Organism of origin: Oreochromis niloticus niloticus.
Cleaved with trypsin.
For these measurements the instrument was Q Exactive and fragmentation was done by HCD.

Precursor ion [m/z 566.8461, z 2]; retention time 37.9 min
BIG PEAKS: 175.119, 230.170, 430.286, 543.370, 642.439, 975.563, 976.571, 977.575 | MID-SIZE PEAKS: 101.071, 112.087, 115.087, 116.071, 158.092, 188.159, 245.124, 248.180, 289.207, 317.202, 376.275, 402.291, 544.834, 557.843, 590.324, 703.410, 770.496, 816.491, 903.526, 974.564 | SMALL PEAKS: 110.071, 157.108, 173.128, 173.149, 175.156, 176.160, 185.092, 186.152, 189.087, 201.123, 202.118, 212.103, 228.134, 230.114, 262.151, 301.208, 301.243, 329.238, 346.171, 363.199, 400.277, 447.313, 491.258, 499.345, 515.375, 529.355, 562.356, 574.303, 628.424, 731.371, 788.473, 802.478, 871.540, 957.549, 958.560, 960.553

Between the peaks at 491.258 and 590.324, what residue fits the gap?
Observed difference: 99.066. Matching residue: valine (V). Residue mass: 99.068.

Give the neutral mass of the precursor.
1131.678 Da, found by subtracting 1.00728 from the m/z and multiplying the difference by 2.

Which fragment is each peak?
m/z 230.170: tag ion
m/z 175.119: y1
m/z 543.370: b3
m/z 642.439: b4
m/z 430.286: b2
m/z 158.092: y1-NH3
m/z 317.202: b1
m/z 101.071: imm(Q)
m/z 112.087: imm(R-NH3)
m/z 245.124: y2-NH3
m/z 770.496: b5
m/z 557.843: prec-H2O^2+
m/z 289.207: a1
m/z 590.324: y5
m/z 402.291: a2
m/z 703.410: y6
m/z 816.491: y7
m/z 228.134: int(VQ)
m/z 346.171: y3-NH3
m/z 363.199: y3
m/z 262.151: y2
m/z 212.103: int(QT-H2O)
m/z 515.375: a3
m/z 871.540: b6
m/z 491.258: y4
m/z 230.114: int(QT)
m/z 202.118: int(QT-CO)
m/z 189.087: int(TS)
m/z 157.108: y1-H2O

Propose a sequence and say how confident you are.
[TMT6plex]-SLLVQTSR (prob. 0.99)